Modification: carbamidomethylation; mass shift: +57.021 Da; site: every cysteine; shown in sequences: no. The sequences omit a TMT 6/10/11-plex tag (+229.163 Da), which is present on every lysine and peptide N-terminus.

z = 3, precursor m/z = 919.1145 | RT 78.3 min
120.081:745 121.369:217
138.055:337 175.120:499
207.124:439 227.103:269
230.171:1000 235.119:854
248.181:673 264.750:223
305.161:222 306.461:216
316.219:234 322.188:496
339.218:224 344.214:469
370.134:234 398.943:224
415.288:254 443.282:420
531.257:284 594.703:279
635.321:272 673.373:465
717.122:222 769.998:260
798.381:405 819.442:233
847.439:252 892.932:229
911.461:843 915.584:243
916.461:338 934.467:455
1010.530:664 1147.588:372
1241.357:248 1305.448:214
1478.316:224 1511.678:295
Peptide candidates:
  NVTESSSFSGGDNPHVLYSPEFR, probability 99%
Modified residues: only the fixed ones
Molecular formula: C118[13C]4H180N31[15N]O41
Monoisotopic mass: 2754.3088 Da
Precursor neutral mass: 2754.322 Da
Order taken from the database: T3-E4, F8-N13, S19-E21
Fragment matches:
120.081:745(imm F) 121.369:217(?)
138.055:337(?) 175.120:499(y(1))
207.124:439(internal PH-CO) 227.103:269(internal PE)
230.171:1000(cleaved tag) 235.119:854(internal PH)
248.181:673(?) 264.750:223(?)
305.161:222(y(2)-NH3) 306.461:216(?)
316.219:234(a(1)) 322.188:496(y(2))
339.218:224(?) 344.214:469(b(1))
370.134:234(?) 398.943:224(?)
415.288:254(a(2)) 443.282:420(b(2))
531.257:284(y(4)-NH3) 594.703:279(?)
635.321:272(y(5)) 673.373:465(b(4))
717.122:222(?) 769.998:260(?)
798.381:405(y(6)) 819.442:233(a(6))
847.439:252(b(6)) 892.932:229(?)
911.461:843(y(7)) 915.584:243(?)
916.461:338(b(7)-H2O) 934.467:455(b(7))
1010.530:664(y(8)) 1147.588:372(y(9))
1241.357:248(?) 1305.448:214(?)
1478.316:224(?) 1511.678:295(b(13))

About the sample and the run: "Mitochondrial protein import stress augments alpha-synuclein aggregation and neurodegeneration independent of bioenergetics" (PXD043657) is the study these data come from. Source organism: Mus musculus. Sample details: material: spinal cord, Triton X-100 insoluble fraction; extract: 0.5% Triton X-100 insoluble fraction. Cleavage enzyme: trypsin. MS used: Orbitrap Fusion Lumos.